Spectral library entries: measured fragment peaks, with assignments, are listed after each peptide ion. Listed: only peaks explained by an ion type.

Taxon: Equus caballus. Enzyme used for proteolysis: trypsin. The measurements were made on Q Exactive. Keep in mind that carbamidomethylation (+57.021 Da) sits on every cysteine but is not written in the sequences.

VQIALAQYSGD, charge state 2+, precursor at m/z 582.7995
101.072,27 [imm(Q)]
116.034,5 [y1-H2O]
117.066,10 [int(SG-CO)]
134.045,52 [y1]
136.076,100 [imm(Y)]
145.061,34 [int(SG)]
157.134,5 [int(IA-CO)]
173.056,11 [y2-H2O]
185.129,26 [int(IA)]
191.066,49 [y2]
200.103,31 [int(AQ)]
211.108,16 [b2-NH3]
223.108,13 [int(YS-CO)]
228.134,74 [b2]
242.150,8 [int(QI)]
251.103,22 [int(YS)]
256.165,5 [int(ALA)]
278.099,20 [y3]
298.213,11 [int(IAL)]
313.187,20 [int(QIA)]
341.219,18 [b3]
412.255,19 [b4]
441.161,8 [y4]
525.339,13 [b5]
596.376,8 [b6]
Chance of being right: 99%

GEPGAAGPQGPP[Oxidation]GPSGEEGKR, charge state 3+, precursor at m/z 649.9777
101.071,13 [imm(Q)]
102.055,17 [imm(E)]
127.087,40 [int(PG-CO)]
155.082,55 [int(PG)]
159.077,41 [a2]
172.108,15 [y3-NH3++]
175.119,29 [y1]
187.071,21 [b2]
226.119,66 [int(PQ)]
268.129,8 [int(GPP[Oxidation])]
283.140,20 [int(GPQ)]
297.156,18 [int(PGAA)]
354.177,35 [int(AGPQ)]
360.235,14 [y3]
394.172,8 [b5-H2O]
489.278,11 [y4]
675.343,16 [y6]
762.375,17 [y7]
859.427,45 [y8]
916.449,28 [y9]
1029.496,100 [y10]
1126.549,87 [y11]
1183.571,41 [y12]
1408.683,9 [y14]
1465.705,11 [y15]
1761.851,12 [y19]
Chance of being right: 90%